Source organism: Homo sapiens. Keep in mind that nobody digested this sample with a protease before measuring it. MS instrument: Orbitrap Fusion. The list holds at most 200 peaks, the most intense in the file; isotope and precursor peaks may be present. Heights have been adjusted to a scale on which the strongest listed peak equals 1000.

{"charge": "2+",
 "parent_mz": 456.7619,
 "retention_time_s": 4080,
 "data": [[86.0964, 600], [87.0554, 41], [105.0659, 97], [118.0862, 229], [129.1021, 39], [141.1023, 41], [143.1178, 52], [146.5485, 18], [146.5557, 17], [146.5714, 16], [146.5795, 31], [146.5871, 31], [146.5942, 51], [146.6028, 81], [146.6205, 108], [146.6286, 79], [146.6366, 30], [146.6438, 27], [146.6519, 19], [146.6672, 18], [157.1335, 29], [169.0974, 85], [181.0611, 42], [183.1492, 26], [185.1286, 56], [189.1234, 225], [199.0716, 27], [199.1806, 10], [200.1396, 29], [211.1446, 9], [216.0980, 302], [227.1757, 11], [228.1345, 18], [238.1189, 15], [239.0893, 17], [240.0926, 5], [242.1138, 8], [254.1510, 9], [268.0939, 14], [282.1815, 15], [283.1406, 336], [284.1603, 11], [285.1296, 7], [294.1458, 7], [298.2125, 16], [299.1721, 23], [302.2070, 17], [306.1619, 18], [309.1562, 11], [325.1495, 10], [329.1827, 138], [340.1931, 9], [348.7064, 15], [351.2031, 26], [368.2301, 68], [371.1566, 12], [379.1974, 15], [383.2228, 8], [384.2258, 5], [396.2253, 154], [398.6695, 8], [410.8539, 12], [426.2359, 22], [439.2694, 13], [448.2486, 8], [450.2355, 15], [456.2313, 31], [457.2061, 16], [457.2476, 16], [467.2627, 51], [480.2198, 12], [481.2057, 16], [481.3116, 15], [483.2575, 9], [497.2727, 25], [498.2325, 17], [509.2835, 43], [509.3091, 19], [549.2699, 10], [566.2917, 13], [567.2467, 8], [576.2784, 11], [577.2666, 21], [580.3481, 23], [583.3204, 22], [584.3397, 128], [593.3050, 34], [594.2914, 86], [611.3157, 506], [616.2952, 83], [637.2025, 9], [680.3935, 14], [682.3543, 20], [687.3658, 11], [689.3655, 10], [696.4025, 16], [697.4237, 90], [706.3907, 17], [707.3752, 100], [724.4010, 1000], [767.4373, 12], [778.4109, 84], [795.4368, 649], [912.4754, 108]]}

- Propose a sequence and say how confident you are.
  SQLPANIAV
Estimated confidence: almost certain, 99%

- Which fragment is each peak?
  imm L/I 86.0964, imm N 87.0554, y1 118.0862, internal PA-CO 141.1023, internal IA-CO 157.1335, internal PA 169.0974, internal LP-CO 183.1492, internal IA 185.1286, y2 189.1234, b2-NH3 199.0716, internal NI-CO 200.1396, internal LP 211.1446, b2 216.0980, internal NI 228.1345, internal LPA 282.1815, internal PAN 283.1406, internal ANI 299.1721, y3 302.2070, b3 329.1827, internal LPAN 396.2253, b4 426.2359, p-NH3^2+ 448.2486, internal PANIA 467.2627, b5 497.2727, a6 583.3204, y6 584.3397, b6-H2O 593.3050, b6-NH3 594.2914, b6 611.3157, y7-NH3 680.3935, a7 696.4025, y7 697.4237, b7-H2O 706.3907, b7-NH3 707.3752, b7 724.4010, a8 767.4373, b8-NH3 778.4109, b8 795.4368

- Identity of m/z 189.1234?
  At m/z 189.1234 the ion is y2, which denotes the last 2 residues (AV), charge 1+.

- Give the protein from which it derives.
  DNA excision repair protein ERCC-6-like 2 (ERCC6L2, Q5T890), residues 1152 to 1160.

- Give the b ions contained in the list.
  b2, b3, b4, b5, b6, b7 and b8.